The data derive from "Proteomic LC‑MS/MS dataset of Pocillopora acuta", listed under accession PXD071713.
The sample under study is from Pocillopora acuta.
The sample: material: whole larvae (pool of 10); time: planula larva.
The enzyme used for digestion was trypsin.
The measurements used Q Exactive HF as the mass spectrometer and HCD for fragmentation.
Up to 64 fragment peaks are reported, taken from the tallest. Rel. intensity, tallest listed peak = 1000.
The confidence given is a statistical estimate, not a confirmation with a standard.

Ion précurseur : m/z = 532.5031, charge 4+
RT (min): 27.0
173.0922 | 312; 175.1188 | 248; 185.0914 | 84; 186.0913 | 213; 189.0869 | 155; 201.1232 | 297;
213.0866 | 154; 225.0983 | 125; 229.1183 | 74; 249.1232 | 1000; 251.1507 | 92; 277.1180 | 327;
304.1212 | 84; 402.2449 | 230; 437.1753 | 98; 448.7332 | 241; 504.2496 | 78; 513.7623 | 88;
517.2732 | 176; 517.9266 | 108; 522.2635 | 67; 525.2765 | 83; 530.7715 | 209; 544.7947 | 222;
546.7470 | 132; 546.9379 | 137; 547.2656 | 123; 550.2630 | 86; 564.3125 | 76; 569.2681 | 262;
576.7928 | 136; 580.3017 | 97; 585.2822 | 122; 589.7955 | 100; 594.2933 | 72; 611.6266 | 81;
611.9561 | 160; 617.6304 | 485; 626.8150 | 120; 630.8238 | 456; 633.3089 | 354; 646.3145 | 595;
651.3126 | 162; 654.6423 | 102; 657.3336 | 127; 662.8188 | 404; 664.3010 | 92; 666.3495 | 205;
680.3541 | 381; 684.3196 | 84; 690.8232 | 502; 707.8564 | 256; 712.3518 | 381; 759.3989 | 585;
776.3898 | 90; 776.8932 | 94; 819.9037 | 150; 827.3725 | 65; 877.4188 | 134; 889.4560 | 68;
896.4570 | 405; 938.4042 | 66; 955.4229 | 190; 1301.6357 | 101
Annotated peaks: 175.1188 (y1) | 402.2449 (y3) | 517.2732 (y4) | 646.3145 (y5) | 759.3989 (y6) | 896.4570 (y7) | 448.7332 (y7++) | 594.2933 (y9++) | 651.3126 (y10++) | 707.8564 (y11++) | 776.3898 (y12++) | 517.9266 (y12+++) | 819.9037 (y13++) | 546.9379 (y13+++) | 877.4188 (y14++) | 585.2822 (y14+++) | 617.6304 (y15+++) | 277.1180 (b2) | 504.2496 (y8-NH3++) | 249.1232 (a2) | 185.0914 (internal-PD-CO) | 213.0866 (internal-PD) | 225.0983 (internal-SH) | 251.1507 (internal-HL) | 437.1753 (internal-PDSH) | 550.2630 (internal-PDSHL) | 664.3010 (internal-PDSHLN) | 776.8932 (y12++ isotope)
First choice: FEPDSHLNYQHLEDNIR, confident, 99%
Modifications: none | Formula: C93H135N27O31 | Calculated monoisotopic mass: 2125.9817 Da | Error: +0.7 ppm | Explained intensity: 49% | Bond coverage: 13 of 16 | Measured neutral mass: 2125.983 Da